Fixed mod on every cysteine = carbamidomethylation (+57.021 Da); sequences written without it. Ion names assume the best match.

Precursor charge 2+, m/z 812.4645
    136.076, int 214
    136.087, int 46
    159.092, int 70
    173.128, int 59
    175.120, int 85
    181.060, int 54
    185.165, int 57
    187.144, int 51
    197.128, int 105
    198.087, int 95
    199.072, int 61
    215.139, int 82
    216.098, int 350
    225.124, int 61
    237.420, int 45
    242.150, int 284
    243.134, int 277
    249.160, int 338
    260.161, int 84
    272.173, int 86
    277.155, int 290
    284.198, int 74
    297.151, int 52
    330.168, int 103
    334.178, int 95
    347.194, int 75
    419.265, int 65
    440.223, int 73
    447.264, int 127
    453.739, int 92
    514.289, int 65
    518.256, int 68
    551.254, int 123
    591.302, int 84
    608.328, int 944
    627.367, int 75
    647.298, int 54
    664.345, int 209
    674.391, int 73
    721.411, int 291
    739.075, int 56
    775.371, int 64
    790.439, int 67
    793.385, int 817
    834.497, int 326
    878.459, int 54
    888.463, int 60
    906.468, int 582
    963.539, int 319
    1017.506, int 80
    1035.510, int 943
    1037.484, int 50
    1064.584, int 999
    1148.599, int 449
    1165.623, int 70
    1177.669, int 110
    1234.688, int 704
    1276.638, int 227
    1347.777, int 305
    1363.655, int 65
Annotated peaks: 1064.584 [y9], 608.328 [y5], 1234.688 [y11], 249.160 [a2], 834.497 [y7], 963.539 [y8], 1347.777 [y12], 721.411 [y6], 277.155 [b2], 243.134 [internal EL], 136.076 [imm Y], 447.264 [b4], 1177.669 [y10], 197.128 [internal LT-H2O], 175.120 [y1], 591.302 [y5-NH3], 215.139 [internal LT], 284.198 [internal LLG], 674.391 [y12++], 790.439 [b7], 419.265 [a4], 225.124 [internal EL-H2O], 187.144 [internal LT-CO]
Best match: YLLGLTELLPAHQR
Conf.: secure, 99%
Mods: none
Precursor mass error: +0.0 ppm
Bonds covered: 9 of 13
Protein's organism: Mus musculus
Measured neutral mass: 1622.914 Da

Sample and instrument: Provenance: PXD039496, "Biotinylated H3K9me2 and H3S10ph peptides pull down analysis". Sample organism: Mus musculus. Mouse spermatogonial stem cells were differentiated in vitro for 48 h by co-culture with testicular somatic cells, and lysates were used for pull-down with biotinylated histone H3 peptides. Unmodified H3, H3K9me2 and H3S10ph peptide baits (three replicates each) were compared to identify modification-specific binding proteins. Recorded for this sample: strain: EGFP-SSC cell line; material: spermatogonial stem cell lysate; time: 48 h differentiation co-culture; extract: biotin-streptavidin peptide pull-down, on-bead digest. Digestion was done with trypsin. Run on Orbitrap Fusion Lumos. Fragment peaks have been charge-reduced to 1+ wherever their charge could be determined.